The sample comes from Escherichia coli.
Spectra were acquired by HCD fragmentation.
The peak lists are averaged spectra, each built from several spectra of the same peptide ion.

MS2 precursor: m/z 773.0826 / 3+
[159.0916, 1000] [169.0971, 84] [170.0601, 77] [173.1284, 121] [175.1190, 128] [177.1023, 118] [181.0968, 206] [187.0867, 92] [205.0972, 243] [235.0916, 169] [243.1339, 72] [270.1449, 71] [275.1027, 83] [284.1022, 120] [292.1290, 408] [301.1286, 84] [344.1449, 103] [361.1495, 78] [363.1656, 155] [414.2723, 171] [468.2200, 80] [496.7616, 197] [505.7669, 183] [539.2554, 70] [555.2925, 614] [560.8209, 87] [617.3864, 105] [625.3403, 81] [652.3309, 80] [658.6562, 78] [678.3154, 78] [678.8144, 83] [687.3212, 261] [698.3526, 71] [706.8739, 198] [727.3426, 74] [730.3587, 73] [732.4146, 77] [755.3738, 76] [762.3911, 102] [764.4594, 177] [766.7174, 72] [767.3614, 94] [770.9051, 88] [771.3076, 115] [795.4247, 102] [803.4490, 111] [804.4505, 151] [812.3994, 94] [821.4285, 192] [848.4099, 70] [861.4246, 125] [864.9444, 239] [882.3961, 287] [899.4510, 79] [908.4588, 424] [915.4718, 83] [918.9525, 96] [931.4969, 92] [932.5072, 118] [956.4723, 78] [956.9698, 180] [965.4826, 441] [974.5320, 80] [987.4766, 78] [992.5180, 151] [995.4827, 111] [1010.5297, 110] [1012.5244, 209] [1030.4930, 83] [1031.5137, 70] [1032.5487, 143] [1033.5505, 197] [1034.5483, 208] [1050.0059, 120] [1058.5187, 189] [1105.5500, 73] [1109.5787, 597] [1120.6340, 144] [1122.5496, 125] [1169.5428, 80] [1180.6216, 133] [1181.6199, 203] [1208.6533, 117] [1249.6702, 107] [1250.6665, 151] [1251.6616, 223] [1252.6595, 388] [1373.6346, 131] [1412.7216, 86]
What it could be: {"LPGAQQTVNTVVPPSLSAHC[Carbamidomethyl]LK": "fairly high, 90%"}
Intensity explained: 15%; Backbone bonds with an ion: 6 of 21; Source protein: Magnesium-transporting ATPase, P-type 1 (mgtA, P0ABB8); Location: 23-44; Order not shown by the fragments: L1-V8, N9-T10, S15-K22
Fragment annotation:
* 555.2925 = y10²⁺
* 795.4247 = b8
* 915.4718 = y8
* 992.5180 = b10-H2O
* 995.4827 = y9-NH3
* 1010.5297 = b10
* 1012.5244 = y9
* 1109.5787 = b11
* 1208.6533 = b12